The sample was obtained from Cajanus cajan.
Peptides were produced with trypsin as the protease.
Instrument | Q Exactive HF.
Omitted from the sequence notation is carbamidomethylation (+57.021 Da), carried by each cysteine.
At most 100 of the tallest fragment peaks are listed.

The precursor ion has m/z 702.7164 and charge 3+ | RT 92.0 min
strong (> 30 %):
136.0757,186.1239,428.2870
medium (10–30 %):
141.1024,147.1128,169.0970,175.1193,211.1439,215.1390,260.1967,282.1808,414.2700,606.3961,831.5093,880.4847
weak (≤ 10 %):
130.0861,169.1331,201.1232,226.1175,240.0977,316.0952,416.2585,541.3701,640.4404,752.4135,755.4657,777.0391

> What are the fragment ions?
428.29 y4; 169.10 b2; 831.51 b8; 606.40 b6; 141.10 a2; 282.18 IPA internal; 260.20 y2; 147.11 y1; 211.14 PL internal; 640.44 y6; 755.47 y7; 130.09 y1-NH3; 416.26 b8++; 541.37 y5; 226.12 PQ internal

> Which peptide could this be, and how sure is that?
  APVKPLPQMMEEDVIPALK, probability 0.99